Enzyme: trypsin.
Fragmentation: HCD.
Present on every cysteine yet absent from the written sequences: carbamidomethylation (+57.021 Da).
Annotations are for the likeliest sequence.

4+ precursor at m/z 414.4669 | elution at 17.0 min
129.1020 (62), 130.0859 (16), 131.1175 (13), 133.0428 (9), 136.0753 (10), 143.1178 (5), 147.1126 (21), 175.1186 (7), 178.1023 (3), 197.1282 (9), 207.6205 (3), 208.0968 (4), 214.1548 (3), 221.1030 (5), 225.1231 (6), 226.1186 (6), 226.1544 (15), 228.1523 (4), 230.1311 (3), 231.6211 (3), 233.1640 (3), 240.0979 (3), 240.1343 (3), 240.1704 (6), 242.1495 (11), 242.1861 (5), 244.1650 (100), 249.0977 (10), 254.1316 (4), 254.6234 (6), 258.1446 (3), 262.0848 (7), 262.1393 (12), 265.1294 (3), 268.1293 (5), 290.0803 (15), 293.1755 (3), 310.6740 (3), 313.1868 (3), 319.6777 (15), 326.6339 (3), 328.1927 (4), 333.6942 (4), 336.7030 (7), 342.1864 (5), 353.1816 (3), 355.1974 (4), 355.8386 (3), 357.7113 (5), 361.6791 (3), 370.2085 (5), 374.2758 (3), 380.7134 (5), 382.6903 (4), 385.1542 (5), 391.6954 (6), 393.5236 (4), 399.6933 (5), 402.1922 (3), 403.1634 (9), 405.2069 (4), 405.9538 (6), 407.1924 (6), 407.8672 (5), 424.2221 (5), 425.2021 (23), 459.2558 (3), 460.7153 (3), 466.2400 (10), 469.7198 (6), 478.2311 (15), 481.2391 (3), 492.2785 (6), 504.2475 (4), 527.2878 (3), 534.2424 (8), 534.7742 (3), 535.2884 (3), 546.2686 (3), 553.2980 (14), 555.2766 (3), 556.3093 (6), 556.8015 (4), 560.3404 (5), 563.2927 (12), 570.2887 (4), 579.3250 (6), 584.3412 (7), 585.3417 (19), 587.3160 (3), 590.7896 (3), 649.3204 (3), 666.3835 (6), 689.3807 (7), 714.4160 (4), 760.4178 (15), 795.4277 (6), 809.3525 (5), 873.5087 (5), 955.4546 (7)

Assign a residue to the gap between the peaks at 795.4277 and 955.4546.
The observed gap, 160.0269, agrees with the residue mass of cysteine (C) with carbamidomethylation, 160.0306.

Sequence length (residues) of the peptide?
13 residues in total.

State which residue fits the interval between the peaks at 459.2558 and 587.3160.
Difference 128.0602, in line with glutamine (Q) (residue mass 128.0586).

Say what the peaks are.
147.1126 y1 +K
262.1393 y2 +D
425.2021 y3 +Y
553.2980 y4 +K
666.3835 y5 +L
333.6942 y5(2+)
795.4277 y6 +E
955.4546 y7 +C
478.2311 y7(2+)
534.7742 y8(2+) +I
129.1020 b2(2+) +KK
459.2558 b4 +DS
230.1311 b4(2+)
587.3160 b5 +Q
130.0859 y1-NH3
407.1924 y3-H2O
535.2884 y4-H2O
469.7198 y7-NH3(2+)
240.1704 b2-NH3
355.1974 b3-NH3
178.1023 b3-NH3(2+)
570.2887 b5-NH3
342.1864 b6-NH3(2+)
385.1542 int. ICE-H2O
403.1634 int. ICE
133.0428 immonium C(cam)
136.0753 immonium Y

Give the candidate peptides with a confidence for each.
KKDSQICELKYDK
Certainty: 0.99

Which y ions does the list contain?
y1, y2, y3, y4, y5, y6, y7 and y8.

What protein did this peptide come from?
Mesencephalic astrocyte-derived neurotrophic factor (MANF, P55145), residues 111 to 123.